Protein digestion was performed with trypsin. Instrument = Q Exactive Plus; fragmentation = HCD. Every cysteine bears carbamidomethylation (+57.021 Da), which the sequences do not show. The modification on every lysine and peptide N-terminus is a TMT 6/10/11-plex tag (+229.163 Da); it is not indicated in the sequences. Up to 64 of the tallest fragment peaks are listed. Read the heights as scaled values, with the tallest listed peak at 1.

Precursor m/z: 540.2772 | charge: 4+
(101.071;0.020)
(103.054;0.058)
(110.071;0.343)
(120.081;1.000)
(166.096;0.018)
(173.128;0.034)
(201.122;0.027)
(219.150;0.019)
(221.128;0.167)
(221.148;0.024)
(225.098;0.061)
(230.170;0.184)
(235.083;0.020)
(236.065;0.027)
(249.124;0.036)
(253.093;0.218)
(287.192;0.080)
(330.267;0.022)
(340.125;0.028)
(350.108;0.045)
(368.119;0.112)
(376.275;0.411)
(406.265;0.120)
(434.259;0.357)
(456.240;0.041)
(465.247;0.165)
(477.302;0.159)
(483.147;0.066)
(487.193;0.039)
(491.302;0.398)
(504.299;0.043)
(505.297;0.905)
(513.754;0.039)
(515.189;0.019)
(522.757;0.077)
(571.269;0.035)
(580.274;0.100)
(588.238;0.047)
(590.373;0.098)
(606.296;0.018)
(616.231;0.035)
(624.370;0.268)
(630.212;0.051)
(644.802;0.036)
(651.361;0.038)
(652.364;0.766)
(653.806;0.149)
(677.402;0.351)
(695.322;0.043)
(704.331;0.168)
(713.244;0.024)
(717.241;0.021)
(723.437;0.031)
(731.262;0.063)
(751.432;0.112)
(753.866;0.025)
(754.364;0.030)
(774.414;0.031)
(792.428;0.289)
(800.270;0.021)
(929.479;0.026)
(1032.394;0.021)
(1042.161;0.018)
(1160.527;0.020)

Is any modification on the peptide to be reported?
No modification to report.

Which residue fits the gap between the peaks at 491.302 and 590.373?
Measured gap 99.071 versus residue mass 99.068: a match to valine (V).

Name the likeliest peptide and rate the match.
GFAFVTFDDHDSVDK
Certainty: 0.99

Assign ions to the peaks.
- immonium F, 120.081
- b3+, 505.297
- b4+, 652.364
- y1+, 376.275
- y2+, 491.302
- b2+, 434.259
- y4+, 677.402
- immonium H, 110.071
- y5+, 792.428
- a4+, 624.370
- DH internal, 253.093
- intact tag, 230.170
- y10++, 704.331
- TF-CO internal, 221.128
- y6++, 465.247
- a3+, 477.302
- y9++, 653.806
- a2+, 406.265
- DDH internal, 368.119
- b5+, 751.432
- y8++, 580.274
- y3+, 590.373
- b1+, 287.192
- y7++, 522.757
- DDHD internal, 483.147
- DH-CO internal, 225.098
- y10-H2O++, 695.322
- y6-H2O++, 456.240
- y7-H2O++, 513.754
- y9-H2O++, 644.802
- TF internal, 249.124
- y8-H2O++, 571.269
- VT-CO internal, 173.128
- a5+, 723.437
- y5-H2O+, 774.414
- y11++ 13C, 754.364
- HDS internal, 340.125
- VT internal, 201.122
- y6+, 929.479
- y11++, 753.866
- FDDH internal, 515.189

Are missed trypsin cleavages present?
No missed cleavages.

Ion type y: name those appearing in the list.
y1, y2, y3, y4, y5, y6, y7, y8, y9, y10 and y11.

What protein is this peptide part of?
Heteroous nuclear ribonucleoprotein A1 (HNRNPA1, A0A8V0ZRC6), residues 147 to 161 (shared; other genes: 1).